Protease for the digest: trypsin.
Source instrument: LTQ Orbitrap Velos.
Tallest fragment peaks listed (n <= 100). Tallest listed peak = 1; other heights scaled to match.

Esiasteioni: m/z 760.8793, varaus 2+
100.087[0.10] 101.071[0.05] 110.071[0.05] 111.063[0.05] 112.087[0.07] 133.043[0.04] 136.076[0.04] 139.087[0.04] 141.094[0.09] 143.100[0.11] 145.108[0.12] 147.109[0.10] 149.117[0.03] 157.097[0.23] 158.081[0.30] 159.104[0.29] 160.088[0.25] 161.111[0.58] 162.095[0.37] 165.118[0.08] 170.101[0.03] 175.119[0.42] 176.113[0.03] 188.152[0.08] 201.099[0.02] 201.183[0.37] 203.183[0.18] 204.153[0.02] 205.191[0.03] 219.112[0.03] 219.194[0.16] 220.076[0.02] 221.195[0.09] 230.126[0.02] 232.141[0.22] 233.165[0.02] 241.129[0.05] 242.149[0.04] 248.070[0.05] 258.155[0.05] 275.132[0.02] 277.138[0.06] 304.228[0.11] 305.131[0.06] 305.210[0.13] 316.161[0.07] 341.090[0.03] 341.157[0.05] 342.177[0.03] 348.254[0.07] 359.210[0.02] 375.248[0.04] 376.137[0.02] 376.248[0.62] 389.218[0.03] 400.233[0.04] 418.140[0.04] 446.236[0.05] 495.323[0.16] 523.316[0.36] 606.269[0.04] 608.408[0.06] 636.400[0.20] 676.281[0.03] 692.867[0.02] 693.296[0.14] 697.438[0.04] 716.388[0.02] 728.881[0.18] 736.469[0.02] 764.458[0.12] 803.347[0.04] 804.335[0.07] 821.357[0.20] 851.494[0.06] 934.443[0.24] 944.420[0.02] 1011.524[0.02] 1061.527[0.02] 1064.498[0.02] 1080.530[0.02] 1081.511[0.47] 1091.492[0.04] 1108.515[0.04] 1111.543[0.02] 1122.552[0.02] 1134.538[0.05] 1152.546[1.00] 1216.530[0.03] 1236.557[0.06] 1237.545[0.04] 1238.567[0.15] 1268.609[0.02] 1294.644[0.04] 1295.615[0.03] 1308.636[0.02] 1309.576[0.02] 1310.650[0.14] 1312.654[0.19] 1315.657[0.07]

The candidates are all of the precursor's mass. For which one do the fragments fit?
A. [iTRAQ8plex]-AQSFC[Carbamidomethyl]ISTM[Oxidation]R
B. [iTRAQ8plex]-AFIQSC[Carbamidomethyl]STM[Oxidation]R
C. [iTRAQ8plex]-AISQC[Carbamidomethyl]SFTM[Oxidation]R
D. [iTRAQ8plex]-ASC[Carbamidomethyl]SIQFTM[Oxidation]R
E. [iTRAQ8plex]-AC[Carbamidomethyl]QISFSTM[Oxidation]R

[iTRAQ8plex]-AFIQSC[Carbamidomethyl]STM[Oxidation]R, labeled B. b and y ions matched in the spectrum: 3 for A, 7 for B, 2 for C, 2 for D and 3 for E.

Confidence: very high
Ion assignments:
376.248	b1
1081.511	y9-CH4SO
175.119	y1
523.316	b2
934.443	y8-CH4SO
821.357	y7-CH4SO
636.400	b3
728.881	parent-CH4SO 2+
495.323	a2
693.296	y6-CH4SO
305.210	intact tag
764.458	b4
112.087	immonium R-NH3
348.254	a1
608.408	a3
851.494	b5
258.155	y2-CH4SO
101.071	immonium Q
446.236	y4-CH4SO
133.043	immonium C(cam)
389.218	internal FIQ
1011.524	b6